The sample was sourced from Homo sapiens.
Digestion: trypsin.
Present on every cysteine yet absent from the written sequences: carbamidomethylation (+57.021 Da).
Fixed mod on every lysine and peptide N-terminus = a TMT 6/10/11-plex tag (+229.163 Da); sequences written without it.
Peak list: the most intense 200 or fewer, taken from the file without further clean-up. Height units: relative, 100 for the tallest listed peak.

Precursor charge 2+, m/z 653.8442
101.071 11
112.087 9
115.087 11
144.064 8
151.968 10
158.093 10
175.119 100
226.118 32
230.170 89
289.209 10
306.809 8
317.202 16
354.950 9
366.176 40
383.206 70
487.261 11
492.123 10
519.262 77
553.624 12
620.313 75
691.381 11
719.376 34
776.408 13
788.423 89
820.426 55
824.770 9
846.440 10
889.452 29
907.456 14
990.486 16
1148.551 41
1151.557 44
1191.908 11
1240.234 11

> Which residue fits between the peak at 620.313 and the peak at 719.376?
The interval measures 99.063 and matches valine (V), residue mass 99.068.

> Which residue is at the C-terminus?
Arginine, symbol R.

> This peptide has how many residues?
10 residues in total.

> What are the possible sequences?
* SSDTVTSPQR (almost certain)

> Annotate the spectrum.
- 101.071: immonium Q
- 112.087: immonium R-17
- 158.093: y1-17
- 175.119: y1
- 226.118: internal-PQ
- 230.170: tag ion
- 289.209: a1
- 317.202: b1
- 383.206: y3-17
- 487.261: y4
- 519.262: b3
- 620.313: b4
- 691.381: a5
- 719.376: b5
- 788.423: y7
- 820.426: b6
- 889.452: b7-18
- 907.456: b7
- 990.486: y9

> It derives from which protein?
Proto-oncogene tyrosine-protein kinase Src (SRC, P12931), residues 69 to 78.

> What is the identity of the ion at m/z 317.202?
For m/z 317.202, the assignment is b1: the first residue (S), charge 1+.

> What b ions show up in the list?
b1, b3, b4, b5, b6 and b7.

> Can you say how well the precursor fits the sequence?
Theory gives m/z 653.8437; the error is then +0.8 ppm.